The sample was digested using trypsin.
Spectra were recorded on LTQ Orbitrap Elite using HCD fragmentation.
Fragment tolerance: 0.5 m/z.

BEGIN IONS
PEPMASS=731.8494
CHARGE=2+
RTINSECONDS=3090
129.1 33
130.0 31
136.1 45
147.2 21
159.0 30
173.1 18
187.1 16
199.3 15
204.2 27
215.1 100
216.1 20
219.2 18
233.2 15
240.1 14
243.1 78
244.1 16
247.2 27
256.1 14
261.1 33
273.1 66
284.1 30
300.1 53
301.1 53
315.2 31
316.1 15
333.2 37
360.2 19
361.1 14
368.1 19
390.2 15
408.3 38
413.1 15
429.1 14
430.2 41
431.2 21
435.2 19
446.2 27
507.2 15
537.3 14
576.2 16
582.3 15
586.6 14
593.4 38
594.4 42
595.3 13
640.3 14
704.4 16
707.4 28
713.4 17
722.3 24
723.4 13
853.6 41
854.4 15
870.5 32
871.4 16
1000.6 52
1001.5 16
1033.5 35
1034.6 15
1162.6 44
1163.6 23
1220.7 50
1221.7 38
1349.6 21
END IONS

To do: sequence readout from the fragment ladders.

The neutral mass calculated from the precursor m/z 731.8494 and charge 2+ is 1461.684 Da.

y ladder from the C-terminus, baseline water + proton = 19.018:
y1 147.2: +128.2 = K/Q
y2 204.2: +57.0 = G
y3 333.2: +129.0 = E
y5 593.4: +260.2 = possibly E + M, or F + L/I, or L/I + M(+15.99), or P + Y (order not shown)
y6 722.3: +128.9 = E
y7 853.6: +131.3 = M
y8 1000.6: +147.0 = F
y9 1163.6: +163.0 = Y
y10 1220.7: +57.1 = G
y11 1349.6: +128.9 = E
Last y -> MH+ (whole peptide): 113.1 = L/I

b series (read from the N-terminus; start 1.007, a proton):
b2 243.1: +242.1 = possibly E + L/I, or K/Q + N (order not shown)
b3 300.1: +57.0 = G
b 870.5: +570.4 = a stretch of undetermined residues

Reading, N- to C-terminus: LEGYFME{260.2}EG(K/Q) (unresolved stretches are given as masses). Read L as L or I.

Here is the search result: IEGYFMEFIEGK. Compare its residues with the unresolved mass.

260.2 Da is FI, whose residues add up to 260.152.
Calculated mass 1461.685 Da; observed 1461.684 Da.

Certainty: 99%
Fragment matches: 215.1: a2, 243.1: b2, 300.1: b3, 1000.6: y8, 1220.7: y10, 136.1: imm. Y, 853.6: y7, 593.4: y5, 1221.7: y10 M+1, 333.2: y3, 129.1: y1-H2O, 870.5: b7, 315.2: y3-H2O, 204.2: y2, 446.2: y4 or b4-NH3, 722.3: y6, 1163.6: y9, 1349.6: y11, 147.2: y1, 713.4: a6, 871.4: b7 M+1, 187.1: y2-NH3, 1001.5: y8 M+1, 704.4: y6-H2O, 854.4: y7 M+1, 582.3: a5 or y9++